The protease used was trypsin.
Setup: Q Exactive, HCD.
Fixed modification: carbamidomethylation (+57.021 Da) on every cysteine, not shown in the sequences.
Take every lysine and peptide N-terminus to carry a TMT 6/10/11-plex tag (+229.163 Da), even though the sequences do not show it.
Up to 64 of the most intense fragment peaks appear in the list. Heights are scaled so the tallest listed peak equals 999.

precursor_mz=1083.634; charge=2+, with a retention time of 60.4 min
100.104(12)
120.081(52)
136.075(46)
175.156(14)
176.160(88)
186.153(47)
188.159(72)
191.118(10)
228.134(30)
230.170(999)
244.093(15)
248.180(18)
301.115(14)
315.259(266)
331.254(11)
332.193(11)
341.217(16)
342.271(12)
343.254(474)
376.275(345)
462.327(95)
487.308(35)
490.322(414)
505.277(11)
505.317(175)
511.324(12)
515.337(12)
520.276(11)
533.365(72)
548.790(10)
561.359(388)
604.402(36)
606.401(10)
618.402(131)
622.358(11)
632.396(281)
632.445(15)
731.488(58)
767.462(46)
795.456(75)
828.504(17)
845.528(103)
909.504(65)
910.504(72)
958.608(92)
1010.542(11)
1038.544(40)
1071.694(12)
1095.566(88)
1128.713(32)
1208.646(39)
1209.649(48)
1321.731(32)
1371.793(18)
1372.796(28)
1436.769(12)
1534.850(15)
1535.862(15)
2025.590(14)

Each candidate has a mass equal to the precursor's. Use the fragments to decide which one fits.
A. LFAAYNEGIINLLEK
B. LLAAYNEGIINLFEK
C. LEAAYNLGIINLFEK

Option A, LFAAYNEGIINLLEK. b and y ions that find a matching peak: 19 for A, 3 for B and 3 for C.

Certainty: very strong, 99%
Peak assignments:
  120.081 Imm-F
  136.075 Imm-Y
  228.134 int IN
  230.170 whole tag
  244.093 int NE
  301.115 int NEG
  315.259 a_1
  341.217 int IIN
  343.254 b_1
  376.275 y_1
  462.327 a_2
  487.308 y_2-18
  490.322 b_2
  505.317 y_2
  533.365 a_3
  561.359 b_3
  604.402 a_4
  618.402 y_3
  632.396 b_4
  731.488 y_4
  767.462 a_5
  795.456 b_5
  828.504 y_5-17
  845.528 y_5
  909.504 b_6
  910.504 b_6 iso1
  958.608 y_6
  1010.542 a_7
  1038.544 b_7
  1071.694 y_7
  1095.566 b_8
  1128.713 y_8
  1208.646 b_9
  1209.649 b_9 iso1
  1321.731 b_10
  1371.793 y_10
  1372.796 y_10 iso1